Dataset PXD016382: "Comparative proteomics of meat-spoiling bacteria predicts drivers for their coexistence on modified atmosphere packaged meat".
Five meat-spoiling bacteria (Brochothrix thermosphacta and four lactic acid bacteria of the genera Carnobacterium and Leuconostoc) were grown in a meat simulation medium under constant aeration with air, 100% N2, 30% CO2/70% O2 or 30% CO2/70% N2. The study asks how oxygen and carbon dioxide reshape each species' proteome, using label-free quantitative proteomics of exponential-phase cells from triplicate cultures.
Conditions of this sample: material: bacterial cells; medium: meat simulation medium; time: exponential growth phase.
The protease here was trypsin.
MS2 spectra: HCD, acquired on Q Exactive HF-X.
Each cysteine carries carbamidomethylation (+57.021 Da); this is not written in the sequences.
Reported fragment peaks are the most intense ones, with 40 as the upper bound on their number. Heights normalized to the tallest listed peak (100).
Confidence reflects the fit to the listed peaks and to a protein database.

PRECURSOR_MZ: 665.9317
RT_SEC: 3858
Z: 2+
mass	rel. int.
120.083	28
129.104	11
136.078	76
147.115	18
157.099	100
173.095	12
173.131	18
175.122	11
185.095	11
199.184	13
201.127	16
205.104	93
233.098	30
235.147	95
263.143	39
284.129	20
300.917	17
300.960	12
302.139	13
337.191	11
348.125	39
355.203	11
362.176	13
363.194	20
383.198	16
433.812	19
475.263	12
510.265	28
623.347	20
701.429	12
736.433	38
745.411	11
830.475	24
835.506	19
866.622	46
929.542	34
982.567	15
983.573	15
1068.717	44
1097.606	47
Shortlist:
#1 YVTTPIILGLLK (confidence 45%)
Assignments: 129.104 is y1-H2O; 136.078 is imm. Y; 147.115 is y1; 235.147 is a2; 263.143 is b2; 433.812 is y8^2+; 866.622 is y8; 1068.717 is y10